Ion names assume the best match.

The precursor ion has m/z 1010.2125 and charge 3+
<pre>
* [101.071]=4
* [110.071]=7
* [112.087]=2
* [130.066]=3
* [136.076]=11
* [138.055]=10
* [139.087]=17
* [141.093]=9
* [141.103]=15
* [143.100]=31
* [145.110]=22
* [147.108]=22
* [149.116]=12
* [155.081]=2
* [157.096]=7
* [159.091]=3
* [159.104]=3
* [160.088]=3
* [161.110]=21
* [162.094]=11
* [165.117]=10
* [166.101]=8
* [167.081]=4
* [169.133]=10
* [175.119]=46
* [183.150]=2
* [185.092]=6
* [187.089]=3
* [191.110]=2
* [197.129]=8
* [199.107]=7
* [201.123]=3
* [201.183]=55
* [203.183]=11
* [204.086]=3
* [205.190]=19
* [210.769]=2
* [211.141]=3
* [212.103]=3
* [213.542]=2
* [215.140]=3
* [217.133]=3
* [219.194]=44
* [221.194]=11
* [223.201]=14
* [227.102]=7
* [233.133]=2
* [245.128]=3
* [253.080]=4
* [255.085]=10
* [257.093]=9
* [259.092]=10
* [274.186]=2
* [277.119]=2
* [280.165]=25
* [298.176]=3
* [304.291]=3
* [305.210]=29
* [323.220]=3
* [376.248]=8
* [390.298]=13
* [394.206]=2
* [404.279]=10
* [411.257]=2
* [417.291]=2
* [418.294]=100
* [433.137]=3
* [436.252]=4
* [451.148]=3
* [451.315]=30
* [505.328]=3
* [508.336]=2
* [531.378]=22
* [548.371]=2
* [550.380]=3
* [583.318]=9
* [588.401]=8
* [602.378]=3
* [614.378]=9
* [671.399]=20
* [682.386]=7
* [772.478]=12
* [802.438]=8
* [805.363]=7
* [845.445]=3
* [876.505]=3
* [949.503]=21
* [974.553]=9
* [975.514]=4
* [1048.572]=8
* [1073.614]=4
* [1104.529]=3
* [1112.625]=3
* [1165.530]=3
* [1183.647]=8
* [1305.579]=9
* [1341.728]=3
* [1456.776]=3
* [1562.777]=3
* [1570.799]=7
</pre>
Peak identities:
y1 +K(+304.21) 451.315
y2 +Y 614.378
y3 +G 671.399
y4 +M 802.438
y5 +F 949.503
y6 +V 1048.572
b1 +(+304.21)-L 418.294
b2 +L 531.378
b3 +G 588.401
b5 +PS 772.478
b8 +PDQ 1112.625
b9 +A 1183.647
b11 +SA 1341.728
b12 +D 1456.776
b13 +N 1570.799
a1 390.298
internal PVT-H2O 280.165
internal PVT 298.176
internal PVTL 411.257
imm Q 101.071
imm Y 136.076
tag ion 305.210
Candidate: (+304.21)-LLGPSPDQASADNPVTLVFMGYK(+304.21) (high, 99%)
Modified residues: an iTRAQ 8-plex tag on the N-terminus and an iTRAQ 8-plex tag on K23; Protein's organism: Acanthochromis polyacanthus; Measured neutral mass: 3027.616 Da; Order not shown by the fragments: P4-S5, P6-Q8, S10-A11, P14-L17

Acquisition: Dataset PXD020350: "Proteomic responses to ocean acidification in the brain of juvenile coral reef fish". Organism of origin: Acanthochromis polyacanthus. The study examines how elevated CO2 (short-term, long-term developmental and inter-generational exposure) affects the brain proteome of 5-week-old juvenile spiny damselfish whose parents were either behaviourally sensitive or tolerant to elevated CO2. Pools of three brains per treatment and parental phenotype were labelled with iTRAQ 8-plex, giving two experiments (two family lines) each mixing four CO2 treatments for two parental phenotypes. Experimental condition: material: whole brain; time: juvenile, 5 weeks old; extract: protein, tryptic peptides, SCX fractionated; mixed channels: control and elevated CO2 (short-term, long-term, inter-generational) for sensitive and tolerant parental phenotypes. Cleavage enzyme: trypsin. Run on Q Exactive HF.